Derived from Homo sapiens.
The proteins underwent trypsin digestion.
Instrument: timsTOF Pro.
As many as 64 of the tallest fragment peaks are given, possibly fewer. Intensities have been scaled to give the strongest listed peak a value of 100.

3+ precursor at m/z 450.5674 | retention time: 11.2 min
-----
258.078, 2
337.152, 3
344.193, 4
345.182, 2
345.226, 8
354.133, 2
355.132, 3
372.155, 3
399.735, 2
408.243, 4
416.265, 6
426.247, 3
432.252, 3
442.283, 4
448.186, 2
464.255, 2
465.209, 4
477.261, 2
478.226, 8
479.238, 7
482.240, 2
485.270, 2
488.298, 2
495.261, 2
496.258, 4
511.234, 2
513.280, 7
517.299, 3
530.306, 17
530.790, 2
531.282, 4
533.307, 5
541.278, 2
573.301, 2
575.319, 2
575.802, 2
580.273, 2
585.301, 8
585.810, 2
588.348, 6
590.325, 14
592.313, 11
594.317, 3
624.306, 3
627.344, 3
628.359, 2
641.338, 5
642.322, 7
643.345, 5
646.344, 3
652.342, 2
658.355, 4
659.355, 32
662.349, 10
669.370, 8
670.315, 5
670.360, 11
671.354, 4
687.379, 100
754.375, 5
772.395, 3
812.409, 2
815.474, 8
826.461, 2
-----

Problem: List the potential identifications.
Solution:
  YQDQKPGTSGLR, high, 99%

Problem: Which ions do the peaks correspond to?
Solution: 345.23 y3, 432.25 y4, 533.31 y5, 590.33 y6, 687.38 y7, 344.19 y7++, 815.47 y8, 408.24 y8++, 573.30 y6-NH3, 669.37 y7-H2O, 670.36 y7-NH3, 585.30 y11-NH3++

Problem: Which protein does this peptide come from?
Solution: Phosphoglucomutase-1 (PGM1, P36871), residues 12 to 23.

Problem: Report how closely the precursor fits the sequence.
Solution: The theoretical value, m/z 450.5651, yields a relative error of +5.1 ppm.

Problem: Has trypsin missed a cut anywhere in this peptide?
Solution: Missed cleavages: none.